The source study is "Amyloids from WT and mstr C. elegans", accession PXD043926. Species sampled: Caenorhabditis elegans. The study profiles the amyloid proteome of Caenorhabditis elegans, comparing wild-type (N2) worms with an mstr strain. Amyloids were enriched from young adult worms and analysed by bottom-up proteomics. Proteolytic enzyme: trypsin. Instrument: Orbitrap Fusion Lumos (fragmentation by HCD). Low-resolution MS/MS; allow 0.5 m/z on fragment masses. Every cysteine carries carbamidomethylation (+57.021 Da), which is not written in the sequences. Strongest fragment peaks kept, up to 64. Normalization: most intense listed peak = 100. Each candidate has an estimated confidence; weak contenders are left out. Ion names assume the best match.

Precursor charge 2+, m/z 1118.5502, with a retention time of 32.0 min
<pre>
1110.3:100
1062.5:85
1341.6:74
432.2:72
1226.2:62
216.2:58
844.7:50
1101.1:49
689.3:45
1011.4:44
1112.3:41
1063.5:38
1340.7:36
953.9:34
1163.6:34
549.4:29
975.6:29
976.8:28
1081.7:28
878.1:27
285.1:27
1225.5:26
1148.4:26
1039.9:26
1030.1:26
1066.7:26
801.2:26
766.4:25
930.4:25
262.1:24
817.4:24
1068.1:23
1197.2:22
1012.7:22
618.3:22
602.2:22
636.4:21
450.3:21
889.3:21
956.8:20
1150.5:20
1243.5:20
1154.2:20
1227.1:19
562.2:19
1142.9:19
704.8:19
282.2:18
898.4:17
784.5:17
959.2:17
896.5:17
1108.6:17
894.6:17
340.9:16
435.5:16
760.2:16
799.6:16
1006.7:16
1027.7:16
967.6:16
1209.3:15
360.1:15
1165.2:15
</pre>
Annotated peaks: b2 = 216.2 | y2 = 262.1 | b3-H2O = 285.1 | b4-H2O = 432.2 | b6-H2O = 618.3 | b6 = 636.4 | y6 = 689.3 | y7 = 817.4 | y15²⁺ = 844.7 | b8 = 896.5 | y17²⁺ = 967.6 | y9 = 975.6 | b9 = 1011.4 | y10 = 1062.5 | y10+i = 1063.5 | y11 = 1225.5 | b11-H2O = 1243.5 | y12 = 1340.7
Best hit: NTSFVSFLDYSSAKQGELSR (confidence 99%)
Modified residues: none; Formula: C98H150N26O34; Theoretical neutral mass: 2235.0808 Da; Share of listed intensity explained: 35%; Backbone bonds with an ion: 11 of 19; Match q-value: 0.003; Protein: Aggrecan core protein (CELE_T23E7.2, H2KZS2); Position in protein: 748-767